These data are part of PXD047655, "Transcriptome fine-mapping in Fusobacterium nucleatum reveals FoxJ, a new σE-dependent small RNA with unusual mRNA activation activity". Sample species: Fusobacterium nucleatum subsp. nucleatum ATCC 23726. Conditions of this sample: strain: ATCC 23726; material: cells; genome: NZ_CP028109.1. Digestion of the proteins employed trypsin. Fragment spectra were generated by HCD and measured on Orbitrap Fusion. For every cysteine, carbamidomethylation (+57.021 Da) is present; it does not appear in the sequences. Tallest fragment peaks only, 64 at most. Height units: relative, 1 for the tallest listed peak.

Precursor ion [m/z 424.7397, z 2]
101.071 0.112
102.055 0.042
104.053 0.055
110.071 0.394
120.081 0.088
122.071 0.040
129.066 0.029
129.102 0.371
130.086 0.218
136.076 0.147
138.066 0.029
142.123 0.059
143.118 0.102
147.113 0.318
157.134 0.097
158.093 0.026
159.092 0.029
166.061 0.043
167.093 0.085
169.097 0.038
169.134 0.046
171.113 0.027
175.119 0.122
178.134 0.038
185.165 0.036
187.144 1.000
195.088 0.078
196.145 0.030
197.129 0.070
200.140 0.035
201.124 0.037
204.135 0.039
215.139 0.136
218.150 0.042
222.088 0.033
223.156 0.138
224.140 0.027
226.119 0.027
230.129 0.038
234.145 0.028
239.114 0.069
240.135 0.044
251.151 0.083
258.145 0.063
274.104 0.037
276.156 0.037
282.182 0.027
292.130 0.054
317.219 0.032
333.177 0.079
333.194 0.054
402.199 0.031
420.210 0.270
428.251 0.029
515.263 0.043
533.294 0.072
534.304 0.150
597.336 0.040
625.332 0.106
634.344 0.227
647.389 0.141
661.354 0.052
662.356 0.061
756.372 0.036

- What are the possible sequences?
  TITLSGEK
P(correct): 99%
Close rivals: none close

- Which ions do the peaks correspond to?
  102.055	immonium E
129.102	y1-H2O
130.086	y1-NH3
147.113	y1
187.144	a2
197.129	b2-H2O
201.124	int(LS)
215.139	b2
258.145	y2-H2O
274.104	int(SGE)
276.156	y2
333.177	y3
402.199	y4-H2O
420.210	y4
533.294	y5
634.344	y6

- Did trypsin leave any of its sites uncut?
  No missed sites.

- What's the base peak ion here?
  For m/z 187.144, the assignment is a2: the first 2 residues (TI), charge 1+, minus CO.

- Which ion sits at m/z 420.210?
  m/z 420.210 is assigned as y4, that is, the last 4 residues (SGEK), charge 1+.